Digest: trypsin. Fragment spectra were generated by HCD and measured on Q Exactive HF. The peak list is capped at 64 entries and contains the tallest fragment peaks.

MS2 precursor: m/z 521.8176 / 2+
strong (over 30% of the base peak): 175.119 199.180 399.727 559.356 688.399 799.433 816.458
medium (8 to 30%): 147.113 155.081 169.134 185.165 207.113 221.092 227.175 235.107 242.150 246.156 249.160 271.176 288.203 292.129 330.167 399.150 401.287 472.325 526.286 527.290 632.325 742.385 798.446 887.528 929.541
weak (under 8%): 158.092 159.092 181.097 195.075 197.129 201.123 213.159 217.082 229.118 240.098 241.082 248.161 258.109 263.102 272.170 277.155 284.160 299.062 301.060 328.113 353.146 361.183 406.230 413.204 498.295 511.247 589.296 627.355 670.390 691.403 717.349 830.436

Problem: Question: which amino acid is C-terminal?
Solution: Residue: arginine (R).

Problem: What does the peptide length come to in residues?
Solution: Peptide length = 9 residues.

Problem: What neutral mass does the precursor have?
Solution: The expression (m/z − 1.00728) × 2 evaluates to 1041.621 Da.

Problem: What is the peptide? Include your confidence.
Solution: LLQESALIR
How sure: 99%
Other possibilities: none

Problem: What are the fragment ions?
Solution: 175.119 -> y1+ +R | 288.203 -> y2+ +I | 401.287 -> y3+ +L | 472.325 -> y4+ +A | 559.356 -> y5+ +S | 688.399 -> y6+ +E | 816.458 -> y7+ +Q | 929.541 -> y8+ +L | 227.175 -> b2+ +LL | 158.092 -> y1-NH3+ | 271.176 -> y2-NH3+ | 670.390 -> y6-H2O+ | 798.446 -> y7-H2O+ | 799.433 -> y7-NH3+ | 399.727 -> y7-H2O++ | 199.180 -> a2+ | 217.082 -> int ES | 240.098 -> int QE-H2O | 242.150 -> int LQ | 258.109 -> int QE

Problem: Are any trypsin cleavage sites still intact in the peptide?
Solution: No site was missed.

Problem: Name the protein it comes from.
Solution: Heat shock protein 75 kDa, mitochondrial (TRAP1, Q12931), residues 404 to 412.